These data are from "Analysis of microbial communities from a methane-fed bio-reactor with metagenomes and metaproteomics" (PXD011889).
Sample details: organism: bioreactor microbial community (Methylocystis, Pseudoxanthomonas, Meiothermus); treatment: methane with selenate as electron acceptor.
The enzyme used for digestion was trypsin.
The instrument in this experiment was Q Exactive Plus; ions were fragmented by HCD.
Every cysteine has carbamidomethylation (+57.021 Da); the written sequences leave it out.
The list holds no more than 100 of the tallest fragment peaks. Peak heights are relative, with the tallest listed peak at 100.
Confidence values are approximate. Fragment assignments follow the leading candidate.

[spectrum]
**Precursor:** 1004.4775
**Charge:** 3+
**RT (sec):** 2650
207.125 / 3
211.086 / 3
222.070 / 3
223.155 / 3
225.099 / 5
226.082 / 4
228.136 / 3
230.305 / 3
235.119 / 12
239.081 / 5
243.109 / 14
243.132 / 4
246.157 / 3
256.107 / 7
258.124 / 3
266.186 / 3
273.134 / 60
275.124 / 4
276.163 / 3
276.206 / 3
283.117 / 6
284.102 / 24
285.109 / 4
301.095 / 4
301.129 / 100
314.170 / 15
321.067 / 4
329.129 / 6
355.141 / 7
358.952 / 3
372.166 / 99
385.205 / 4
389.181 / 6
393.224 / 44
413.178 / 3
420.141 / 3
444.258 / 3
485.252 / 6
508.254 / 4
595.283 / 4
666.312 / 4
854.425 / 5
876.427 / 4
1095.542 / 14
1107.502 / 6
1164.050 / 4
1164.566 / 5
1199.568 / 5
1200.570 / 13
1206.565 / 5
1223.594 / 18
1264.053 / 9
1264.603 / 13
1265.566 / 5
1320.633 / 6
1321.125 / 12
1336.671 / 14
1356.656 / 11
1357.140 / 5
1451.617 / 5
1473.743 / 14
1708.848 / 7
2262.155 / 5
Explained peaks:
y2: 246.16
y3: 393.22
y4: 508.25
y5: 595.28
y20(2+): 1107.50
y21(2+): 1164.05
y22(2+): 1199.57
y24(2+): 1320.63
b2: 301.13
b3: 372.17
b4: 485.25
b2-H2O: 283.12
b2-NH3: 284.10
b3-NH3: 355.14
b22-NH3(2+): 1200.57
a2: 273.13
int PH-CO: 207.13
int PH: 235.12
int IE: 243.13
int WA: 258.12
int HH: 275.12
int AIE: 314.17
int CC: 321.07
int AIEA: 385.21
y24(2+) M+1: 1321.13
Candidate sequences:
1) NWAIEAICCVAPHHIQGTGTISSDFAR: 90%
Calculated mass: 3010.4178 Da
Protein match: OmpW family protein (EHO51_14550, A0A3G8M7G7)
Protein positions: 387-413
Measured neutral mass: 3010.411 Da
Residues the ladder does not order: N1-W2, C8-S22, A26-R27